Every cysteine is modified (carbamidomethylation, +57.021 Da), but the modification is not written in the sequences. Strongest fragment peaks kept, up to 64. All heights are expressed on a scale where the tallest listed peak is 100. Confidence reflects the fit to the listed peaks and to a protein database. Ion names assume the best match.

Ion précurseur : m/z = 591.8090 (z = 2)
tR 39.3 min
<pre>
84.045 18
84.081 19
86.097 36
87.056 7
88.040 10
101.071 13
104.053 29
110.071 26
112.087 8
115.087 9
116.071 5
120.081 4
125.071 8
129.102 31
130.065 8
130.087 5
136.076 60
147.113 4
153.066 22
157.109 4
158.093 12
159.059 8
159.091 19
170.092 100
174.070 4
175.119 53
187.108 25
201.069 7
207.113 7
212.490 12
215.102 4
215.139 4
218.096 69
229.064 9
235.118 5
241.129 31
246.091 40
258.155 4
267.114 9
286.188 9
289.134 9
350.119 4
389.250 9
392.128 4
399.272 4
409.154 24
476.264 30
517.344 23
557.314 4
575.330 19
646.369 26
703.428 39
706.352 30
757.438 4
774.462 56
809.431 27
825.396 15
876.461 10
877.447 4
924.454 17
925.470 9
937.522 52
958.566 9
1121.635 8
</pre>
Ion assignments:
147.11 → y1 +K
517.34 → y4 +TIR
703.43 → y5 +W
774.46 → y6 +A
937.52 → y7 +Y
246.09 → b2 +NM
409.15 → b3 +Y
129.10 → y1-18
130.09 → y1-17
286.19 → y2-17
399.27 → y3-17
757.44 → y6-17
229.06 → b2-17
392.13 → b3-17
87.06 → a1
218.10 → a2
215.14 → int. TI
84.08 → immonium K-17
86.10 → immonium L/I
104.05 → immonium M
112.09 → immonium R-17
136.08 → immonium Y
159.09 → immonium W
Top hit: NMYAWTIRK
How sure: very strong
Alternative assignments: nothing close
Theoretical neutral mass: 1181.6015 Da; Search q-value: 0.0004; Precursor neutral mass: 1181.603 Da; Order not shown by the fragments: N1-M2, T6-R8

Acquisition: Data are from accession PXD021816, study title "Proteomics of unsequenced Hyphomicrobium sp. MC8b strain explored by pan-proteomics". Species: Hyphomicrobium sp. MC8b. Recorded for this sample: strain: MC8b; material: cells; medium: mineral minimal medium; time: exponential phase; genome: PRJEB40967. Peptides were produced with trypsin as the protease. Spectrometer: Q Exactive HF.